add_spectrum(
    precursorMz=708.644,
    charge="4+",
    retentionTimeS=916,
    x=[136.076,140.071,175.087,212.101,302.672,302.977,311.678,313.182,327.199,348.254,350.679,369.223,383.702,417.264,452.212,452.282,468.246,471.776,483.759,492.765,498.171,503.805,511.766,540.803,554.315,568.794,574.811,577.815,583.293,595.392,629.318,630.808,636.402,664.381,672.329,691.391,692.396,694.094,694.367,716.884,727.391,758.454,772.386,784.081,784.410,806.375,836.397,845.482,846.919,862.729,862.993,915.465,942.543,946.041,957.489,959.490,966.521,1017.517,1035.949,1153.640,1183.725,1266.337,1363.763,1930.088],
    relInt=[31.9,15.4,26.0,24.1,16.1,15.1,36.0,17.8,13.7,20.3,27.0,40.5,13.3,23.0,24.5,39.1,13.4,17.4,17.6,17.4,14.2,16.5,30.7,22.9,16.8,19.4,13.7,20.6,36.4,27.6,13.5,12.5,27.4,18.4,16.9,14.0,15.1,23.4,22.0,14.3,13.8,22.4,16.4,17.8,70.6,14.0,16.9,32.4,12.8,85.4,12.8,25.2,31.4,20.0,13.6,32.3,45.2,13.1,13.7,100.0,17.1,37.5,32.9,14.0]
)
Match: [TMTpro]-FSTSGLSISGLNPLPNPSYLLPPR [probable, 90%]
PTMs: a TMTpro tag on the N-terminus | Elemental formula: C124[13C]7H208N30[15N]2O37 | Share of listed intensity explained: 34% | Cleavages seen: 10 of 23 | Measured neutral mass: 2830.547 Da | Residues the ladder does not order: S2-S4, L6-N12, P13-L14, P15-N16, P22-R24
Assignments:
immonium Y: 136.076
y3: 369.223
b1: 452.282
y8++: 471.776
y5: 595.392
internal-PNPSYL: 672.329
b4: 727.391
y6: 758.454
b5: 784.410
y7: 845.482
y8: 942.543
b7-H2O: 966.521
y10: 1153.640
y12: 1363.763

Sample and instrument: The sample was obtained from Homo sapiens. Sample conditions: run type: fraction series; material: spinal cord tissue; extract: high-pH reversed-phase peptide fraction; fraction: 49. Digestion of the proteins employed trypsin. MS2 spectra: HCD, acquired on Orbitrap Astral.